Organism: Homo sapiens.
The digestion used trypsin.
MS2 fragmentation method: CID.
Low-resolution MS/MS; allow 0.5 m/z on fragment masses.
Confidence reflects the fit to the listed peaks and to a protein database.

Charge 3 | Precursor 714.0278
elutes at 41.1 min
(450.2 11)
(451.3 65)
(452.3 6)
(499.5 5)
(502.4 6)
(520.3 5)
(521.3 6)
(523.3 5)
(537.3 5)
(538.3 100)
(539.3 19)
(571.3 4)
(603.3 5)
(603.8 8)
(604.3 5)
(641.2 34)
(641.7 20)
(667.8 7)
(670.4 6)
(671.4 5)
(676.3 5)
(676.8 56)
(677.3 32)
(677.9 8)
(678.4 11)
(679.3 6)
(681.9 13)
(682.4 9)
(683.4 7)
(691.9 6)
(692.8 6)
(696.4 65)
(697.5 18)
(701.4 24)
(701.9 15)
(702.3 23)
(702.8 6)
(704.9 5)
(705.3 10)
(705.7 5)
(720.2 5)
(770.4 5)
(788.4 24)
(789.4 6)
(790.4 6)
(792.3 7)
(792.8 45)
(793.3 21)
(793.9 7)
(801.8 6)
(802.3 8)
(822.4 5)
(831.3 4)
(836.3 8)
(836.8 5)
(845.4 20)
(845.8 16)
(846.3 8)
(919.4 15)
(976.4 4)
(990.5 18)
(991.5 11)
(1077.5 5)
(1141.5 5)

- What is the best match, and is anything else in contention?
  {"(tmtpro)-LQDEEASM(ox)GASYSK(tmtpro)": "99%"}

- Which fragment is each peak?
  451.3,y1
452.3,y1 M+1
520.3,y2-H2O
521.3,y2-NH3
538.3,y2
603.8,b8-H2O++
641.2,b9++
676.8,b10++
701.4,y3
770.4,y4-H2O
788.4,y4
789.4,y4 M+1
792.8,b12-H2O++
845.4,b13++
919.4,b5
990.5,b6
991.5,b6 M+1
1077.5,b7